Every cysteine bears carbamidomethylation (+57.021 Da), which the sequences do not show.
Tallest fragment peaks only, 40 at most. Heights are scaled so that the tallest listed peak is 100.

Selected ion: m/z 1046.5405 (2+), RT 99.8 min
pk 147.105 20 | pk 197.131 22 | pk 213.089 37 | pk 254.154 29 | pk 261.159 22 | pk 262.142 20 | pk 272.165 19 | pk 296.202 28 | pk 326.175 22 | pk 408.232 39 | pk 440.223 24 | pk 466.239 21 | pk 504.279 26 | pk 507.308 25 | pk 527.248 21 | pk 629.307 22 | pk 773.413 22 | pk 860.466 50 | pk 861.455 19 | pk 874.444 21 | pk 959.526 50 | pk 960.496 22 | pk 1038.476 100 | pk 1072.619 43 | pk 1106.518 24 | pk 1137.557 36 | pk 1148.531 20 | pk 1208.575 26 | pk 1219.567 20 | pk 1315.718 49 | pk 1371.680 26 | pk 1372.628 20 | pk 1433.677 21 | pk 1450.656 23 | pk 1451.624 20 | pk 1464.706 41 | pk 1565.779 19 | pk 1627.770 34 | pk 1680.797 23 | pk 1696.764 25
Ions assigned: 773.413 (y8+), 860.466 (y9+ +S), 959.526 (y10+ +V), 1072.619 (y11+ +L), 1315.718 (y13+ +GW), 1565.779 (y15+ +SY), 527.248 (b5+), 1433.677 (b14+)
What it could be:
* SPNLDSYGWLVSGGQSGLVR (confidence 90%)
Modified residues: none
Elemental formula: C92H142N26O30
Calculated monoisotopic mass: 2091.0385 Da
Error: +13.3 ppm
Matched intensity: 24%
Bonds covered: 7 of 19
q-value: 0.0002
Protein match: General transcription factor 3C polypeptide 2 (GTF3C2, Q8WUA4)
Neutral mass: 2091.066 Da
Residues whose order the peaks leave open: S1-D5, S6-Y7, G8-W9, Q15-R20

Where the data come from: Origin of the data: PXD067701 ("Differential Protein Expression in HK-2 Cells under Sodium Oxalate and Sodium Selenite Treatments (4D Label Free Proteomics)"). Organism: Homo sapiens. Urea lysis, FASP trypsin digestion; nanoLC (EASY nLC 1200, 30 cm C18, 150 min gradient) on Q Exactive HF-X, data-dependent acquisition, HCD top 60. Sample conditions: strain: HK-2; material: cells; treatment: sodium oxalate. Enzyme used for proteolysis: trypsin. Fragmentation used: HCD.